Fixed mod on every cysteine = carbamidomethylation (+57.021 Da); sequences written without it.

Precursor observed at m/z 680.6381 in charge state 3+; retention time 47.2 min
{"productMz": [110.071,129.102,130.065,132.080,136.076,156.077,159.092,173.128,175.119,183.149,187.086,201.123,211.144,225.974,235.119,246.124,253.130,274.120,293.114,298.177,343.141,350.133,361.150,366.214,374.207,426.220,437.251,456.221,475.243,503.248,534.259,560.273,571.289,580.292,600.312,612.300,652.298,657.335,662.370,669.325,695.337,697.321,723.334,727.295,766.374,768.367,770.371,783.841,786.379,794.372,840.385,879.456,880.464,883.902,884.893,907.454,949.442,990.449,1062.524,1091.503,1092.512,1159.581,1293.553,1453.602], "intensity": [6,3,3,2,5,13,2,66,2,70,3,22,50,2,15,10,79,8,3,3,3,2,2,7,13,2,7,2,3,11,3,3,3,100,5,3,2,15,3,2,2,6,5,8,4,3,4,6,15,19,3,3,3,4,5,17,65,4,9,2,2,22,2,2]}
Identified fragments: 110.07 [immonium H]; 136.08 [immonium Y]; 159.09 [immonium W]; 175.12 [y1]; 246.12 [a2]; 274.12 [b2]; 343.14 [b3-H2O]; 361.15 [b3]; 426.22 [y3]; 456.22 [b4-H2O]; 612.30 [y4]; 727.30 [y12^2]; 770.37 [y6]; 783.84 [y13^2]; 840.39 [y14^2]; 883.90 [y15^2]; 990.45 [y8]; 1091.50 [y9]; 1092.51 [y9 M+1]; 1293.55 [y11]; 1453.60 [y12]
Candidate: SWSLLCSDTGYSAWHNR (confidence 90%)
PTMs: only the fixed ones; Bond coverage: 11 of 16; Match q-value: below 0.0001; Measured neutral mass: 2038.892 Da; Stretches of unproven order: S1-W2, S7-D8, G10-Y11, S12-A13, H15-N16

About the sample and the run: The sample derives from Scophthalmus maximus. Protease for the digest: trypsin. Which instrument and fragmentation? Q Exactive HF and HCD.